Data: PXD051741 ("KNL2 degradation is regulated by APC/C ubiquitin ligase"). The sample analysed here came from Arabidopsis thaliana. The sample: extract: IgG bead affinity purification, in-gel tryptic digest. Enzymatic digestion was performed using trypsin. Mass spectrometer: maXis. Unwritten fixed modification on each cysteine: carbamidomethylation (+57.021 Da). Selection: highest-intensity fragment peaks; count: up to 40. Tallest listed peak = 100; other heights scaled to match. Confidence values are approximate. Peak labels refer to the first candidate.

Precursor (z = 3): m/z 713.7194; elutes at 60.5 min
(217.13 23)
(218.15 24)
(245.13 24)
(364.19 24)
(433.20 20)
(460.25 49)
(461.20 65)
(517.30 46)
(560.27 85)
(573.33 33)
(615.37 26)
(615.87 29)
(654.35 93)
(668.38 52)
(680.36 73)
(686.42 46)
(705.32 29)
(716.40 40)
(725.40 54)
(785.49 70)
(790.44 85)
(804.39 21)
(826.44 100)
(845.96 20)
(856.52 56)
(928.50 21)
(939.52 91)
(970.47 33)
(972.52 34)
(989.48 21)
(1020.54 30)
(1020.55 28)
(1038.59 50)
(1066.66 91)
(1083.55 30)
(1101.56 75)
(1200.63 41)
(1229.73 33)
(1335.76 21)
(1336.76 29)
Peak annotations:
217.13: internal PF-28
218.15: y2
245.13: internal PF
461.20: internal PSFE
517.30: y5
560.27: b5
654.35: y6
668.38: y13^2
705.32: internal PSFEPF
725.40: y7
790.44: y15^2
804.39: b7
826.44: y8
845.96: y16-18^2
928.50: y17^2
939.52: y9
970.47: b9-18
1020.55: y19^2
1038.59: y10
1083.55: b10-18
1101.56: b10
1200.63: b11
1335.76: y13
1336.76: y13 M+1
Potential peptides:
* VPSFEPFPSLVLTAHGIEAK - confident
Elemental formula: C101H155N23O28 | Intensity explained: 63% | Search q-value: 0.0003